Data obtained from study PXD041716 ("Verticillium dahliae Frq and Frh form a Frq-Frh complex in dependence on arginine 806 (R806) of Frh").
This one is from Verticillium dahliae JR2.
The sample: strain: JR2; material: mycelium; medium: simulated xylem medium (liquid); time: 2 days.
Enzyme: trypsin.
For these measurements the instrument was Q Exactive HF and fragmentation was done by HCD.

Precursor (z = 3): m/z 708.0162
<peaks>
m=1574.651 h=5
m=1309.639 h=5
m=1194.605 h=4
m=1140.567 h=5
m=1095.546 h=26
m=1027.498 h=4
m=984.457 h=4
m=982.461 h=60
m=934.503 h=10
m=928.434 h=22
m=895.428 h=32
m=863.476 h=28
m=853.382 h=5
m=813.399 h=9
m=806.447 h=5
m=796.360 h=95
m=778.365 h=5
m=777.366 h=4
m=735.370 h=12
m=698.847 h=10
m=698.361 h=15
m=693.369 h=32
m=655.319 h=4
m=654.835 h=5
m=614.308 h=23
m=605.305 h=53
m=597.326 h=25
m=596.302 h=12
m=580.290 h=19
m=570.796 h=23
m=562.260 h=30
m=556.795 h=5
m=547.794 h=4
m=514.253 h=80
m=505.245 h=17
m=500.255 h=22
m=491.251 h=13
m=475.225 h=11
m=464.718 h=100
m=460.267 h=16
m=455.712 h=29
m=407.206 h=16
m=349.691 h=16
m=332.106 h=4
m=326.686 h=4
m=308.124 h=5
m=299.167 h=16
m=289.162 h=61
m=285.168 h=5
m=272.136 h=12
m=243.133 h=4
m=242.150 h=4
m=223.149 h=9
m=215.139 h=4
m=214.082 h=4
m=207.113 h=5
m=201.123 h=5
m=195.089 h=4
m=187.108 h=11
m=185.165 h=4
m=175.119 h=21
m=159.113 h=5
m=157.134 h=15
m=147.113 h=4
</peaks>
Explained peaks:
y1	175.119
y2	289.162
y4	475.225
y5	562.260
y7	796.360
y8	895.428
y9	982.461
y10	1095.546
y11	1194.605
y12	1309.639
y12 2+	655.319
b4	460.267
b5	597.326
b5 2+	299.167
b6 2+	349.691
b7	813.399
b7 2+	407.206
b8	928.434
b8 2+	464.718
b9	1027.498
b9 2+	514.253
b10 2+	570.796
b11 2+	614.308
y2-NH3	272.136
b8-H2O 2+	455.712
b9-H2O 2+	505.245
b11-H2O 2+	605.305
b12-H2O 2+	654.835
b13-NH3 2+	698.847
int SV-CO	159.113
int SV	187.108
int GH	195.089
int LS	201.123
Leading candidate: RFVGHTN[Deamidated]DVLSVSFSADNR [secure]
Modified residues: deamidation on N7 | Chemical formula: C91H140N28O31 | Bond coverage: 13 of 18 | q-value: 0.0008 | Protein match: Uncharacterized protein (BJF96_g993, A0A2J8FT54) | Protein positions: 100-118 | Organism: Verticillium dahliae | Measured neutral mass: 2121.027 Da | Order taken from the database: R1-G4, S13-F14, A16-D17